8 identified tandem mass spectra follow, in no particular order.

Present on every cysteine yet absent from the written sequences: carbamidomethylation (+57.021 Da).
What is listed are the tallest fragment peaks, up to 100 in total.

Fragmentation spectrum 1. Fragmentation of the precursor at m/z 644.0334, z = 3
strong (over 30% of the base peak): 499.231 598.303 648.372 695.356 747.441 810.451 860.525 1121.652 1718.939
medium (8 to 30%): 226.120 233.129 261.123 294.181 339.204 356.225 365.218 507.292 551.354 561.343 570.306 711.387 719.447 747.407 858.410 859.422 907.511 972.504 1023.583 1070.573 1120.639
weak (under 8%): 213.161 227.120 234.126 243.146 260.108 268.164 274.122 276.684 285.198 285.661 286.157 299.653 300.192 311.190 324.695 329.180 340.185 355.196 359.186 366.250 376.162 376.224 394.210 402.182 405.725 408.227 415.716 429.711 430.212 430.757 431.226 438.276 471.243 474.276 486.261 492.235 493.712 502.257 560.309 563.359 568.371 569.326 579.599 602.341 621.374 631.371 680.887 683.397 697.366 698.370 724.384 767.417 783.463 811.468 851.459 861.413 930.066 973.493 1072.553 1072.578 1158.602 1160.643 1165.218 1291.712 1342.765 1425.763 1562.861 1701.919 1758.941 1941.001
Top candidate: VLPQLCVPYLVSPVAFK, probability 0.99
Calculated mass: 1929.0798 Da
Precursor error: -0.7 ppm
Fragment annotation: 294.181 y2, 365.218 y3, 561.343 y5, 648.372 y6, 324.695 y6 2+, 747.441 y7, 860.525 y8, 1023.583 y9, 1120.639 y10, 213.161 b2, 438.276 b4, 551.354 b5, 711.387 b6, 810.451 b7, 907.511 b8, 1070.573 b9, 268.164 PVA internal, 300.192 LVS internal, 339.204 LPQ internal, 355.196 SPVA internal, 376.224 YLV internal, 402.182 QLC internal, 499.231 PQLC internal, 560.309 PYLVS internal, 598.303 PQLCV internal, 695.356 PQLCVP internal

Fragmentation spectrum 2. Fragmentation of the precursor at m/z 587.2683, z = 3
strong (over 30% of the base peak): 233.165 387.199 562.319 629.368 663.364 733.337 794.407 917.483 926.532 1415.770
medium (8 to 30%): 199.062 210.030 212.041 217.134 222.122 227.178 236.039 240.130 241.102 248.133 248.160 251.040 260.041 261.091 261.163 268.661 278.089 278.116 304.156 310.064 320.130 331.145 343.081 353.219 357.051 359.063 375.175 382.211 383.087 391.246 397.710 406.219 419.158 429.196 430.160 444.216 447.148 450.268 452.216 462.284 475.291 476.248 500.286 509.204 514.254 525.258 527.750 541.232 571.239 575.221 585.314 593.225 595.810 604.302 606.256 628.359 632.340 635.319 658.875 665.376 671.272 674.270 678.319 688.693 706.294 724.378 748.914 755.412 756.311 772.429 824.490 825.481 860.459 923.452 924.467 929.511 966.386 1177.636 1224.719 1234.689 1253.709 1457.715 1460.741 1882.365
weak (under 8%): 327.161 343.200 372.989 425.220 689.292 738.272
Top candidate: YNGEELMEMTSSQIK, probability 0.99
Calculated mass: 1758.7804 Da
Precursor error: +1.5 ppm
Fragment annotation: 475.291 y4, 562.319 y5, 663.364 y6, 794.407 y7, 397.710 y7 2+, 923.452 y8, 527.750 y9 2+, 278.116 b2, 593.225 b5, 706.294 b6, 966.386 b8, 733.337 y13-NH3 2+, 261.091 b2-NH3, 447.148 b4-NH3, 575.221 b5-H2O

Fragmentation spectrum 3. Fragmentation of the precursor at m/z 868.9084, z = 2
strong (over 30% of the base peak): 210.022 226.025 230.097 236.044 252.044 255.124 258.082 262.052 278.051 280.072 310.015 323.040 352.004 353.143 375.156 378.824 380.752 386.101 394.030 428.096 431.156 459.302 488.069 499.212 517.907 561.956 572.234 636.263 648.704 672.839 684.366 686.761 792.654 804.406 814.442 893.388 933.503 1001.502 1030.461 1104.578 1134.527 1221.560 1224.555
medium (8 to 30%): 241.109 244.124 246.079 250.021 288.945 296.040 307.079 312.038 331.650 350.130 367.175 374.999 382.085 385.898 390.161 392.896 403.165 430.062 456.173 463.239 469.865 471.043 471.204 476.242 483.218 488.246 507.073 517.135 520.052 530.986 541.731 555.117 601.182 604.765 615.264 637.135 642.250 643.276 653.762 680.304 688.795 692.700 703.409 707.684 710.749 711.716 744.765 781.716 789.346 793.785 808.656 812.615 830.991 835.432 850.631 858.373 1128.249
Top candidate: NSSNISGALSENSTNNK, probability 0.90
Calculated mass: 1735.7973 Da
Precursor error: +2.9 ppm
Fragment annotation: 476.242 y4, 893.388 y8, 1134.527 y11, 1221.560 y12, 244.124 y2-NH3, 499.212 b5-NH3

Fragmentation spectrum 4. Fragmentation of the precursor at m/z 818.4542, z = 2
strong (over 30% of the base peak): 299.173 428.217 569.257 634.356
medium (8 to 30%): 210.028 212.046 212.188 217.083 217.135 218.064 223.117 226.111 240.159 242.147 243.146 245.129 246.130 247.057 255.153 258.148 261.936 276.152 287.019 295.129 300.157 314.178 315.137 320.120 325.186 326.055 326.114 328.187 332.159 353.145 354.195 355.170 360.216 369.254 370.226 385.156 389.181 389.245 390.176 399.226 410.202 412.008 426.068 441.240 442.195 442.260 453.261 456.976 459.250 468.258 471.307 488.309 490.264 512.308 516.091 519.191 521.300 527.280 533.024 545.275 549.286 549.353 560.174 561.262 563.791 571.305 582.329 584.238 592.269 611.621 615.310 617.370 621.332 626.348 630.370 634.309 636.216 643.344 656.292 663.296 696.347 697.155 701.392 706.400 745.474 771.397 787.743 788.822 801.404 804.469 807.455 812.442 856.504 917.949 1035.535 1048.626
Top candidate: ETPFLLQTFAVLEK, probability 0.90
Calculated mass: 1634.8920 Da
Precursor error: +1.2 ppm
Fragment annotation: 276.152 y2, 389.245 y3, 488.309 y4, 706.400 y6, 807.455 y7, 468.258 y8 2+, 701.392 b6, 258.148 y2-H2O, 459.250 y8-H2O 2+, 300.157 a3

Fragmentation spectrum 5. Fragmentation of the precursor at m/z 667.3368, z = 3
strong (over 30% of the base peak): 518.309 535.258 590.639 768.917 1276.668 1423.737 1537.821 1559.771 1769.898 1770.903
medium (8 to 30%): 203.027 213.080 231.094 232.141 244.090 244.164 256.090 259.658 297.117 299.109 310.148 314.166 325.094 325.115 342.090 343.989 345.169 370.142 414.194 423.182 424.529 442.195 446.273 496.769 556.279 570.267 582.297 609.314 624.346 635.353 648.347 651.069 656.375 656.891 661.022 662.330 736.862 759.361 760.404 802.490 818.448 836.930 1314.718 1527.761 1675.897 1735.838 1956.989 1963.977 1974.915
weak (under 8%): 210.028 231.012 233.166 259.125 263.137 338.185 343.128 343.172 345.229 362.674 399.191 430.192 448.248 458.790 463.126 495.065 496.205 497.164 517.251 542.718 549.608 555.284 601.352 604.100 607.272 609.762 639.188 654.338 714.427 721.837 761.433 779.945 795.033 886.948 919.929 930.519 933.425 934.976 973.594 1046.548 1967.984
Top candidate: ETPLSSIHLENMLSLCR, probability 0.90
Calculated mass: 1998.9867 Da
Precursor error: +0.9 ppm
Fragment annotation: 535.258 y4, 648.347 y5, 736.862 y12 2+, 1559.771 y13, 836.930 y14 2+, 1769.898 y15, 590.639 y15 3+, 231.094 b2, 517.251 y4-H2O, 1770.903 y15 13C

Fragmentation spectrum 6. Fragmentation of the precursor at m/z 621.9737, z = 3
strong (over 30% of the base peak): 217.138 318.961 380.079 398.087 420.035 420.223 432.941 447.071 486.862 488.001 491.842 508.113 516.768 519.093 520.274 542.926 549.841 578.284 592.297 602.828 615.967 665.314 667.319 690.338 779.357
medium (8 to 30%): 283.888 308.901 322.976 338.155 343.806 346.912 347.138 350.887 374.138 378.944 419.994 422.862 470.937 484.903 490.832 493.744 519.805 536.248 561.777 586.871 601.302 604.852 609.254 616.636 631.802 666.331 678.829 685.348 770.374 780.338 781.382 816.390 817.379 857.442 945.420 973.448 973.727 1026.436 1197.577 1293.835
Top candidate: SKPSSPTATDINSSASASR, probability 0.90
Calculated mass: 1862.8970 Da
Precursor error: +1.2 ppm
Fragment annotation: 420.223 y4, 578.284 y6, 665.314 y7, 779.357 y8, 685.348 b7, 857.442 b9, 631.802 y13-H2O 2+, 615.967 prec-H2O 3+

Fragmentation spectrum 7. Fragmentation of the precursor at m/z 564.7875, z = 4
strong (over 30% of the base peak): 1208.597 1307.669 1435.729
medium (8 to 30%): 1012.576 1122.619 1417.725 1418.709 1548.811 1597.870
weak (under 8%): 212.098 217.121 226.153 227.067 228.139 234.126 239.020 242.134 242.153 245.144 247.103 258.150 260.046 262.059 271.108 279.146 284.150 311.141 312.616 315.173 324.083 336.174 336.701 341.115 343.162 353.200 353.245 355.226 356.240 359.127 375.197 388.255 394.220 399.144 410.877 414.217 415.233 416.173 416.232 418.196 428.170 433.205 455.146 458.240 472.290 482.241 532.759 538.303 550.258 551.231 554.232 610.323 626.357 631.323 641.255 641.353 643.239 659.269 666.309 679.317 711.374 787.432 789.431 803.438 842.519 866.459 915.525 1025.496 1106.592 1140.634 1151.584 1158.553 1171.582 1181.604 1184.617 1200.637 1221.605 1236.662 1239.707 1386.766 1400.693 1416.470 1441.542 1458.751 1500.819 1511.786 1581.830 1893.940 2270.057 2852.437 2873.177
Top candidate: SVNDQDPNFVQPKPTNSLQK, probability 0.99
Calculated mass: 2255.1182 Da
Precursor error: +1.2 ppm
Fragment annotation: 388.255 y3, 787.432 y7, 394.220 y7 2+, 915.525 y8, 1012.576 y9, 1140.634 y10, 1239.707 y11, 1386.766 y12, 1500.819 y13, 1597.870 y14, 416.173 b4, 659.269 b6, 1122.619 y10-H2O, 641.255 b6-H2O

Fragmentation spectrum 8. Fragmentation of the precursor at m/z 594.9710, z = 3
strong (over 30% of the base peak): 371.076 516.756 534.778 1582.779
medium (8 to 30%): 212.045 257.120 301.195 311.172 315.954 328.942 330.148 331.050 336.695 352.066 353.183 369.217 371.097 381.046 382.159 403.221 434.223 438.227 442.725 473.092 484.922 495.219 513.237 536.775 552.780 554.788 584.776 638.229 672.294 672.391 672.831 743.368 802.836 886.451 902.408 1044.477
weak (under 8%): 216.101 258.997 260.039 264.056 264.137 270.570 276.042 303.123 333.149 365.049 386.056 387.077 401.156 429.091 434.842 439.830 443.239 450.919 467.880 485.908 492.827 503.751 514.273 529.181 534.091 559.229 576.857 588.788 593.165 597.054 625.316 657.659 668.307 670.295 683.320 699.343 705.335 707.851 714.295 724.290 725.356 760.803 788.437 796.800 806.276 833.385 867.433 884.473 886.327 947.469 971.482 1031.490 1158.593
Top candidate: TVPAAADSVSPDSQRPGK, probability 0.90
Calculated mass: 1781.8908 Da
Precursor error: +0.2 ppm
Fragment annotation: 672.391 y6, 336.695 y6 2+, 884.473 y8, 442.725 y8 2+, 971.482 y9, 707.851 y14 2+, 743.368 y15 2+, 1582.779 y16, 369.217 b4, 867.433 y8-NH3, 434.223 y8-NH3 2+, 699.343 y14-NH3 2+, 311.172 PAAA internal

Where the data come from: Sample species: Saccharomyces cerevisiae. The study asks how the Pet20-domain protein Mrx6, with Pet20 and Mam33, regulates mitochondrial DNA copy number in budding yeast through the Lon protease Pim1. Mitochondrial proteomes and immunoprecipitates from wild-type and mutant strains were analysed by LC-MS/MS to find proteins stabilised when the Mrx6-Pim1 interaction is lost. Proteins were proteolysed with trypsin. The peptides were measured on impact II. Fragments with a clear isotope pattern were recalculated as singly charged ions.